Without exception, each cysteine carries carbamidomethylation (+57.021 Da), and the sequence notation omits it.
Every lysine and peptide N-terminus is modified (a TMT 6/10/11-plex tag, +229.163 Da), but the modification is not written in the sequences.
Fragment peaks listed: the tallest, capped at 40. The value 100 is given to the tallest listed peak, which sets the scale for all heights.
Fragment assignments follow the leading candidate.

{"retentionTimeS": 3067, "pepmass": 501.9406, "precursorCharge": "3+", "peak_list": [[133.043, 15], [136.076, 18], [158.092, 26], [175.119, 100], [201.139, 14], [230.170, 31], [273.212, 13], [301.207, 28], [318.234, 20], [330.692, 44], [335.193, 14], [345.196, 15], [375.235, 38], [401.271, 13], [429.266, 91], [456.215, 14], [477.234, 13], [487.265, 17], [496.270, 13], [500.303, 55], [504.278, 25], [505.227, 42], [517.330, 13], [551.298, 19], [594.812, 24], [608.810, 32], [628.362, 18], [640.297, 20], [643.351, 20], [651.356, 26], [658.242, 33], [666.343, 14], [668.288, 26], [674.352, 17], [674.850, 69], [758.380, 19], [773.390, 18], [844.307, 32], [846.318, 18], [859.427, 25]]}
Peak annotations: y1 +R 175.12 | y3 +SL 375.24 | y4 +E 504.28 | y5++ +R 330.69 | b1 +A 301.21 | b2 +Q 429.27 | b3 +A 500.30 | b4 +Q 628.36 | b9++ 608.81 | y1-NH3 158.09 | y5-NH3 643.35 | y6-NH3 758.38 | y7-NH3 859.43 | a1 273.21 | a2 401.27 | p-NH3+++ 496.27 | intact tag 230.17
Leading candidate: AQAQTDRESLR
Probability correct: 99%
Close rivals: n/a
Modified residues: only the fixed ones; Bond coverage: 9 of 10; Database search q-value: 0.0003; Protein match: HLA class I histocompatibility antigen, B alpha chain (HLA-B, P01889); Position in protein: 93-103; Taxon: Homo sapiens; Measured neutral mass: 1502.800 Da; Order not fixed by the main ion series: T5-D6

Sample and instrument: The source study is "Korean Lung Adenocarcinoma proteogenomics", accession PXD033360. Species sampled: Homo sapiens. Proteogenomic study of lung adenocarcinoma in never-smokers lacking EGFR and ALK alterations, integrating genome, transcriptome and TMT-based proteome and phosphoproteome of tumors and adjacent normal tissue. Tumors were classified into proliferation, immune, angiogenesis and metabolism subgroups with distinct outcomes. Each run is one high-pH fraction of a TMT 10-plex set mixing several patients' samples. Digestion enzyme: trypsin. Fragmentation by HCD; spectra measured on Q Exactive.